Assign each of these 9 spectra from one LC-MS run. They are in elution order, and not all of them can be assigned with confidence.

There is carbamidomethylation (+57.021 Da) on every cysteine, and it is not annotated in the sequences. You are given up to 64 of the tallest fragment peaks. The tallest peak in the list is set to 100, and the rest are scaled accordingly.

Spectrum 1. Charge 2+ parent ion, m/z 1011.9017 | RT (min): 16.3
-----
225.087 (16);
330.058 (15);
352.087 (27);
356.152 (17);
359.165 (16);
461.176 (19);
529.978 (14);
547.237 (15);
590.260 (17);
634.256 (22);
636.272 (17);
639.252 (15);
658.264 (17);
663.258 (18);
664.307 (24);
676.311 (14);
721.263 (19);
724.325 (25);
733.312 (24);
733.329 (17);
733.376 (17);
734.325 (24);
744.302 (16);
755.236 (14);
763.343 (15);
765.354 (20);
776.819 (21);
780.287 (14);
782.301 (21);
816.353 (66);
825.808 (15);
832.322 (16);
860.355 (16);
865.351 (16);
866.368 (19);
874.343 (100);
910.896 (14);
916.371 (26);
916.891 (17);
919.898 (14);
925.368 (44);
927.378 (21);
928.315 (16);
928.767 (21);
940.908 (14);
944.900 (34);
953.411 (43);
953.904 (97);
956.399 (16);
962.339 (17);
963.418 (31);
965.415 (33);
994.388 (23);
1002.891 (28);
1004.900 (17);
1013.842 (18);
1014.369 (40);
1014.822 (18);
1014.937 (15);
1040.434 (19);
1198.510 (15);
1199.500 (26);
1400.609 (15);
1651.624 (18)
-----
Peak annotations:
352.087  PSS(ph) internal
664.307  y7
733.312  y16-H3PO4^2
776.819  y17-H3PO4^2
782.301  y16^2
825.808  y17^2
865.351  y18-H2O^2
866.368  y9
874.343  y18^2
953.411  y10
1002.891  precursor-H2O^2
1040.434  y11
1198.510  y13
First choice: SSTPSS(ph)PTGTSSSDSGGHHIG (prob. 0.60); or SSTPSSPT(ph)GTSSSDSGGHHIG (prob. 0.20)
Same sequence; the site is what is uncertain.

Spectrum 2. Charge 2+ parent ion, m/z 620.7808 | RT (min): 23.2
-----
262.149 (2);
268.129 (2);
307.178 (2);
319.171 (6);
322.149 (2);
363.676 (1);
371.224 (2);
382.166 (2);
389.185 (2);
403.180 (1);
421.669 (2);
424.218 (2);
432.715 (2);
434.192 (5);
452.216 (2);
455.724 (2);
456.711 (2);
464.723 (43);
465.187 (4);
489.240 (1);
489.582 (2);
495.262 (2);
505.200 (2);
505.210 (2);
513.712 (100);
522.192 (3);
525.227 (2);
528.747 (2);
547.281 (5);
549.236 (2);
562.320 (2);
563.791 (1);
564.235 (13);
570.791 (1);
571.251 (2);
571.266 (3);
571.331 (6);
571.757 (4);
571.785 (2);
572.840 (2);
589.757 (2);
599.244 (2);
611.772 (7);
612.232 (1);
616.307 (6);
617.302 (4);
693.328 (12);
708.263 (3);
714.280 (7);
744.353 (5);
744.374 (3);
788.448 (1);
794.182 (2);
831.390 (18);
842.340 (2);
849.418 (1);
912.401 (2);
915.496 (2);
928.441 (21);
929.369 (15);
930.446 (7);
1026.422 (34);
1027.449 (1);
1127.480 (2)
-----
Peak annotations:
262.149  y2
319.171  y3
421.669  y7^2
434.192  y4
464.723  y9-H3PO4^2
465.187  y8^2
505.200  y9-NH3^2
513.712  y9^2
547.281  y5
564.235  y10^2
571.785  precursor-H3PO4^2
611.772  precursor-H2O^2
616.307  y6-H3PO4
714.280  y6
744.353  y7-H3PO4
831.390  y8-H3PO4
842.340  y7
928.441  y9-H3PO4
929.369  y8
1026.422  y9
1127.480  y10
First choice: LTPSQS(ph)LDGSR (prob. 0.99)

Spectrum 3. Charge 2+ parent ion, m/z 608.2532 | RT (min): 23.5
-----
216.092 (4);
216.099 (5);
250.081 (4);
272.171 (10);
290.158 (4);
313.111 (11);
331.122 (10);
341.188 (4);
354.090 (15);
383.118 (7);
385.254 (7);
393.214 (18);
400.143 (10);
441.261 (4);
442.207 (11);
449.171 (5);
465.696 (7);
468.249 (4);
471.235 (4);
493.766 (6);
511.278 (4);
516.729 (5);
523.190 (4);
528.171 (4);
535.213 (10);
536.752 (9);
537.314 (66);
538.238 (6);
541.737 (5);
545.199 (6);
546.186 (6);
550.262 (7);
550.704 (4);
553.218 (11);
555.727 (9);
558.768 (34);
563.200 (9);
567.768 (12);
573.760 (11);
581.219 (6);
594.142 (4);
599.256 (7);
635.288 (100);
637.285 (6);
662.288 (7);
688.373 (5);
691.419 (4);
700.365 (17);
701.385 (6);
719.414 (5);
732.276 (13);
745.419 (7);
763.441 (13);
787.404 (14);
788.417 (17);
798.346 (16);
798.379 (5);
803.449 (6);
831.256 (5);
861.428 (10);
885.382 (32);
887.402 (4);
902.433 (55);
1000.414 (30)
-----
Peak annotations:
216.099  b2
272.171  y2
313.111  b3-H2O
331.122  b3
341.188  y3-H3PO4
400.143  b4-H2O
537.314  y5-H3PO4
538.238  y4
555.727  y9-H2O^2
563.200  b5-H2O
581.219  b5
599.256  precursor-H2O^2
635.288  y5
700.365  y6-H3PO4
787.404  y7-H3PO4
798.346  y6
885.382  y7
902.433  y8-H3PO4
1000.414  y8
First choice: SQDSYPVS(ph)PR (prob. 0.99)

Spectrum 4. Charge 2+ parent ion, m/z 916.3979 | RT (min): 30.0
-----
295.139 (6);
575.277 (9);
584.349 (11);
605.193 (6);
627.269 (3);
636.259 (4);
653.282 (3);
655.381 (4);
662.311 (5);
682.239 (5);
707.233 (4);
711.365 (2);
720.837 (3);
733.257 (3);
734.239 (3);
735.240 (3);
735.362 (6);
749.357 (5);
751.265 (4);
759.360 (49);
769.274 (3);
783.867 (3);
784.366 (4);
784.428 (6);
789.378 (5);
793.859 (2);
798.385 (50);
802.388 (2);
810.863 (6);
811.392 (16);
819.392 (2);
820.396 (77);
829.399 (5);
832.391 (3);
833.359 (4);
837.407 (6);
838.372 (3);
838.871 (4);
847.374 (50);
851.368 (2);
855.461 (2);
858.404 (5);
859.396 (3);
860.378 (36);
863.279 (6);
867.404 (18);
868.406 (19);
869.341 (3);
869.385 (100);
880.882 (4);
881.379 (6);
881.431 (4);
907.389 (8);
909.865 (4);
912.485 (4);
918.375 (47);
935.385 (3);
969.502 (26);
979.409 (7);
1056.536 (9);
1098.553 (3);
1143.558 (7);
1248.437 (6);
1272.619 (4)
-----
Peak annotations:
295.139  b4-H3PO4
584.349  y6
605.193  b6
636.259  b7-H3PO4
655.381  y7
734.239  b7
784.428  y8
855.461  y9
863.279  b8
867.404  precursor-H3PO4^2
880.882  y18^2
881.379  y18^2 M+1
907.389  precursor-H2O^2
912.485  y10
969.502  y11
1098.553  y12
1248.437  b13
First choice: APGS(ph)PDEEGGAEAPAAGIR (prob. 0.99)

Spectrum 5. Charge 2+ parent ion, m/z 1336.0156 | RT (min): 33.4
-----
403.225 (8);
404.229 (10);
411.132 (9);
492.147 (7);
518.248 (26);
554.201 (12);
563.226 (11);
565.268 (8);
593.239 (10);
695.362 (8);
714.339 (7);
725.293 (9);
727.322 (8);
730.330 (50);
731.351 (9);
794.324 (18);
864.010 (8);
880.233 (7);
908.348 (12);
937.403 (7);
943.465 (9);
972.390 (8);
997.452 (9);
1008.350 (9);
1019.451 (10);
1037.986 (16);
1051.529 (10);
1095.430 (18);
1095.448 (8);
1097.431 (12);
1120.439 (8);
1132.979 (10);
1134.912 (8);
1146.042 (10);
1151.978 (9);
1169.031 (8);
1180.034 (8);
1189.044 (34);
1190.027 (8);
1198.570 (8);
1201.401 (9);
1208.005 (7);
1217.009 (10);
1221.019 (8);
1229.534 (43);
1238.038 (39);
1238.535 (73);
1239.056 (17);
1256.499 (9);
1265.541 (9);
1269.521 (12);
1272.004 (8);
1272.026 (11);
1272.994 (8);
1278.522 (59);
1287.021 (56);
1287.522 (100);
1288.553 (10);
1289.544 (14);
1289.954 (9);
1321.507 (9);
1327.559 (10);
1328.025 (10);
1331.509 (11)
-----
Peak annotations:
403.225  y3
411.132  b3
518.248  y4
593.239  b5-H2O
725.293  b6
727.322  y13^2
730.330  y6
794.324  b7-H3PO4
908.348  b8-H3PO4
997.452  y9-H3PO4
1095.430  y9
1120.439  b10-H3PO4
1134.912  b20^2
1201.401  b10-NH3
1287.021  precursor-H3PO4^2
1287.522  precursor-H3PO4^2 M+1
1331.509  b11
First choice: S(ph)RSLSNS(ph)NPDISGTPTS(ph)PDDEVR (prob. 0.35); or S(ph)RSLS(ph)NSNPDISGTPTS(ph)PDDEVR (prob. 0.15); or SRS(ph)LSNS(ph)NPDISGTPTS(ph)PDDEVR (prob. 0.15); or S(ph)RS(ph)LSNSNPDISGTPTS(ph)PDDEVR (prob. 0.10)
Same sequence; the site is what is uncertain.

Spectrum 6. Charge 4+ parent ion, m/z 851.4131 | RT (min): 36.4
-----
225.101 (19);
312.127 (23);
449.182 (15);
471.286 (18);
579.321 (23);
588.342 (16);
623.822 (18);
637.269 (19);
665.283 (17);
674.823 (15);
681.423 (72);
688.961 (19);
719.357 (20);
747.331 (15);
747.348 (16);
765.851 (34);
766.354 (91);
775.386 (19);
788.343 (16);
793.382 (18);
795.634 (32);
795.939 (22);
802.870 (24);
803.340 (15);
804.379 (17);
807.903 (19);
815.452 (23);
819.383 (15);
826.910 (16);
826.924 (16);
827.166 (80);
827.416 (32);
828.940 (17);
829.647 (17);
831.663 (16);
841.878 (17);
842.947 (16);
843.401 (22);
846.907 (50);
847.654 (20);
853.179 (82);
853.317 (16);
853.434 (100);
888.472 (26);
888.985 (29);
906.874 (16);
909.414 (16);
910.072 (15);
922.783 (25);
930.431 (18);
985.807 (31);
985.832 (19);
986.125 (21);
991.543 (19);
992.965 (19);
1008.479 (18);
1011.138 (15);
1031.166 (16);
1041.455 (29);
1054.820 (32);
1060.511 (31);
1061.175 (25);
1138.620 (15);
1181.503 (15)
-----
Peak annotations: -
First choice: no confident match

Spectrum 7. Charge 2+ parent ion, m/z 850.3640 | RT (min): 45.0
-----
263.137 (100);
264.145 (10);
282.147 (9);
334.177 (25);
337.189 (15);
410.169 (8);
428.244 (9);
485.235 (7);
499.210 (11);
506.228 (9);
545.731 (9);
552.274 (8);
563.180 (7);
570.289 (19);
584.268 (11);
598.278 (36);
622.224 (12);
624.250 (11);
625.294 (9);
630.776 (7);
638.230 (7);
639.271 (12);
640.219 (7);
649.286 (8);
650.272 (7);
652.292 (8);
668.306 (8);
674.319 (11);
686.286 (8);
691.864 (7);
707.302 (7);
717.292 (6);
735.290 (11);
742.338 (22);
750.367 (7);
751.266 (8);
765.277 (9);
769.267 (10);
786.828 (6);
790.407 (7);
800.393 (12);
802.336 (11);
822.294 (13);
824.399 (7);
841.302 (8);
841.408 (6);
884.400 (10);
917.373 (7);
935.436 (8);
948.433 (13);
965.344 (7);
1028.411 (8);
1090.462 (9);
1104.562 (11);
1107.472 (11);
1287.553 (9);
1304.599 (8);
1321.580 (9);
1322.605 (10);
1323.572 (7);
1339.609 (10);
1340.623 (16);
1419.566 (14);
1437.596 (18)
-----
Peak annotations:
263.137  y2
334.177  y3
410.169  b4-H2O
499.210  b5
570.289  a6
598.278  b6
765.277  b7
935.436  y9
1339.609  b14-H3PO4
1340.623  b14-H3PO4 M+1
1419.566  b14-H2O
1437.596  b14
First choice: ENSPAVS(ph)PTTNSTAPF (prob. 0.80)

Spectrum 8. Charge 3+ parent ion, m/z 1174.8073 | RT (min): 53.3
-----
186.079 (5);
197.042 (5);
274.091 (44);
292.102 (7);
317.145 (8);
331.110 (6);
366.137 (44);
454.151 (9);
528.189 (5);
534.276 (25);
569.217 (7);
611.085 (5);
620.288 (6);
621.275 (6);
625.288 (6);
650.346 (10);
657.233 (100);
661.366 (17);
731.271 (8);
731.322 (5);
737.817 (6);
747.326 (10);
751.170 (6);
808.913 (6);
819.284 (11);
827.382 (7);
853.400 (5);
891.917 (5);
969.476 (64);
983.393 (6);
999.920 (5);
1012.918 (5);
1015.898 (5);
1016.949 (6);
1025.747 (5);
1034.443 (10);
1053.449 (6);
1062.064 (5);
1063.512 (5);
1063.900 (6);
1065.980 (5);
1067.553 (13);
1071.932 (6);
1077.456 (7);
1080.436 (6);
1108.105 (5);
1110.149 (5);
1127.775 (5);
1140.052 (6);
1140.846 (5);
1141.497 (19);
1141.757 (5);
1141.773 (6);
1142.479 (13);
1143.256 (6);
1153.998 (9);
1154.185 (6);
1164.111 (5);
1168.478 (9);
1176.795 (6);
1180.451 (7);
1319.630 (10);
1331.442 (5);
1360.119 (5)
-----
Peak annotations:
534.276  y9^2
661.366  y5
731.271  b6
737.817  y12-NH3^2
853.400  y14^2
1015.898  b17^2
1067.553  y9
1168.478  precursor-H2O^3
First choice: VEEEDEEDHMWGQDSTLQDT(ph)PPPDPEIFR selected as M+1 (prob. 0.50)

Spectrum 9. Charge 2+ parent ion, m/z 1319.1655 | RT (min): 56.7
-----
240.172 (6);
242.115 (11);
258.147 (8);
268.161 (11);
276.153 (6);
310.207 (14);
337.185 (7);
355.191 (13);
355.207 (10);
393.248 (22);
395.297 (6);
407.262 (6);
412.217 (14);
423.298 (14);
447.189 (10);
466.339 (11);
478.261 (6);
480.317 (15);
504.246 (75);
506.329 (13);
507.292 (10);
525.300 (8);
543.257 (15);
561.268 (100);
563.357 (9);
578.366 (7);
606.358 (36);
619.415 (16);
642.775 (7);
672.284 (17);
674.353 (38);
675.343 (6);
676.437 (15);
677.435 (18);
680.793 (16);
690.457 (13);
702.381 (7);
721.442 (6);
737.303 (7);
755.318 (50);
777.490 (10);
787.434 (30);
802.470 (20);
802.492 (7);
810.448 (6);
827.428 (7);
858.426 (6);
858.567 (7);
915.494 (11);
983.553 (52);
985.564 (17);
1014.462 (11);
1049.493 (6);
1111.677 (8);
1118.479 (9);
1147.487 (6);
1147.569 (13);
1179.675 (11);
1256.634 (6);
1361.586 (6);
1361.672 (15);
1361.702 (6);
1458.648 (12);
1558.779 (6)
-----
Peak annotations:
393.248  PPVV internal
423.298  PVLI internal
480.317  PVLIG internal
504.246  y5
506.329  PVPVL internal
507.292  PPVVN internal
543.257  y6-H2O
561.268  y6
606.358  PPVVNV internal
619.415  PVPVLI internal
672.284  b6
674.353  y7
755.318  b7-H3PO4
787.434  y8
827.428  b16-H3PO4^2
983.553  y10
1147.569  b11-H3PO4
1179.675  y12
1458.648  b13
First choice: DSDKPET(ph)PPVVNVPVPVLIGPISGM (prob. 0.90)

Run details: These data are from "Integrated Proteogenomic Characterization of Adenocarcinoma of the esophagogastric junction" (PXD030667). The sample was taken from Homo sapiens. Digestion was done with trypsin. MS instrument: autoflex.